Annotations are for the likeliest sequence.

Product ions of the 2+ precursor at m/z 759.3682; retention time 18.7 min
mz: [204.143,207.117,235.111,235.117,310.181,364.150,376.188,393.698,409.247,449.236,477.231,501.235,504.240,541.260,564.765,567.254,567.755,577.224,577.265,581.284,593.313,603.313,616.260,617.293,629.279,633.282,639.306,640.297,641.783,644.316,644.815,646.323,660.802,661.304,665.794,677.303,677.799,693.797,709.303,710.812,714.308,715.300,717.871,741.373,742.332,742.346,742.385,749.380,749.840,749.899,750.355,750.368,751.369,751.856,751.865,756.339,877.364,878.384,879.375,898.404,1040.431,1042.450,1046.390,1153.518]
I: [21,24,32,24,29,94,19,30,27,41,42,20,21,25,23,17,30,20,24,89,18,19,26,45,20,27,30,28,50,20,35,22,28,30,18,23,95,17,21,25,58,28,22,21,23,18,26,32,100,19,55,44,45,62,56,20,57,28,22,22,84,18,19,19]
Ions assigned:
393.698 → y6^2+
501.235 → y4
504.240 → b5
581.284 → y9^2+
603.313 → b6
665.794 → y11-NH3^2+
750.368 → precursor-H2O^2+
898.404 → y7-NH3
Candidate: VAADFVEERPNDR (0.90)
Theoretical neutral mass: 1516.7270 Da
Protein: Ca-activated chloride channel family protein (BB050_01843, A0AAC9CZV9)
Precursor neutral mass: 1516.722 Da
Stretches of unproven order: V1-D4, E8-R9, P10-R13
Looks chimeric with: YAEIYYEHEDGK (2+, m/z 758.83): b3 364.150, b4 477.231, b5 640.297, y7 877.364, y8 1040.431, y9 1153.518

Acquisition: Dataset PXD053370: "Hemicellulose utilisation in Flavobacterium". The sample was obtained from Flavobacterium sp. F52. Enzyme: trypsin. MS used: Orbitrap Fusion.